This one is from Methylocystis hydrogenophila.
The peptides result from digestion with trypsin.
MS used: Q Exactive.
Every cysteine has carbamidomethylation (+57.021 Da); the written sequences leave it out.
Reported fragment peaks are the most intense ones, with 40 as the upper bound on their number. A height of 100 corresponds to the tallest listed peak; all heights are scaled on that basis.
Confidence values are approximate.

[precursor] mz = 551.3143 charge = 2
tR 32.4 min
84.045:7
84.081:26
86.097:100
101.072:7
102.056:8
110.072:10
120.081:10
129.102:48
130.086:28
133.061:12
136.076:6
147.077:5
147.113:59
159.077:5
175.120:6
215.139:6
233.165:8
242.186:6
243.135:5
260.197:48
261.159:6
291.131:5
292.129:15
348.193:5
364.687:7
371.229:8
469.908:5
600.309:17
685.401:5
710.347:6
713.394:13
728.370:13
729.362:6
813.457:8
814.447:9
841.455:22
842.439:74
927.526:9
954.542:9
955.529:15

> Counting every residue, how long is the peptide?
Peptide length = 9 residues.

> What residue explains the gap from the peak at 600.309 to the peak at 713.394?
A gap of 113.085 fits leucine or isoleucine (L/I), residue mass 113.084.

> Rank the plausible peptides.
TRENVIEIK (high, 95%)

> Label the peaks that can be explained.
y1 147.113, y2 260.197, b5 600.309, b6 713.394, b7 842.439, b8 955.529, y1-H2O 129.102, y1-NH3 130.086, y2-H2O 242.186, y3-H2O 371.229, b6-H2O++ 348.193, a6 685.401, a7 814.447, a8 927.526, internal IE-CO 215.139, internal IE 243.135, immonium E-H2O 84.045, immonium K-NH3 84.081, immonium L/I 86.097, immonium E 102.056

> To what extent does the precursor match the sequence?
Error in ppm: -4.5 (calculated m/z 551.3168).

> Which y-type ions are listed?
y1 and y2.

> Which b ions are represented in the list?
b5, b6, b7 and b8.